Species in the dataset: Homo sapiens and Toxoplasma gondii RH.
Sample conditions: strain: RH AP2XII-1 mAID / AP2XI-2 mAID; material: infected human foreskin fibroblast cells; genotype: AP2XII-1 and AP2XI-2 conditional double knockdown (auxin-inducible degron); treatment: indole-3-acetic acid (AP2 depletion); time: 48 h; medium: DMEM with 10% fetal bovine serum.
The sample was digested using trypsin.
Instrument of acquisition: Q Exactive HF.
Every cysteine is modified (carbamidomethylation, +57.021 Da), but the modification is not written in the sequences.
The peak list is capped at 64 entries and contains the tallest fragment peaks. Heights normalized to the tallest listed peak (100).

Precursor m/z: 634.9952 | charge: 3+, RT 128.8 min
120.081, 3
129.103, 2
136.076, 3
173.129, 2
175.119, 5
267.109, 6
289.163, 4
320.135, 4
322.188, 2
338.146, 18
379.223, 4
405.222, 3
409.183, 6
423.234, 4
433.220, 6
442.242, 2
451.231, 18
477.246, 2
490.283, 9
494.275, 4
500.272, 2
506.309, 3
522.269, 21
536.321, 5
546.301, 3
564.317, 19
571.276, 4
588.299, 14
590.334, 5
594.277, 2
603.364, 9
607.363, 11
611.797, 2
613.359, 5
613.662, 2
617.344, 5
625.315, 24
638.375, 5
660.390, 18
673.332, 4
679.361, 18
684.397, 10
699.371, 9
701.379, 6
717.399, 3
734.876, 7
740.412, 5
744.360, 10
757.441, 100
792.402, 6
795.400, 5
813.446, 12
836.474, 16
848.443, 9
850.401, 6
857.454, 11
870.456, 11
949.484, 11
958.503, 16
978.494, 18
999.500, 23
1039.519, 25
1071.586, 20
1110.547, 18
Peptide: KEIELAEGEM(ox)PGLMALR
Assignment confidence: very high
Close rivals: none found
PTMs: oxidation on M10; Precursor mass error: +2.5 ppm; Explained intensity: 34%; Cleavages seen: 11 of 16; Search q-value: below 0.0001; Observed mass: 1901.964 Da
Interpreted peaks:
175.119  y_1
322.188  y_6-NH3++
379.223  y_7++
490.283  y_4
500.272  b_4
603.364  y_5
613.359  b_5
613.662  precursor-CH4SO+++
660.390  y_6
684.397  b_6
740.412  y_7-NH3
757.441  y_7
813.446  b_7
870.456  b_8
999.500  b_9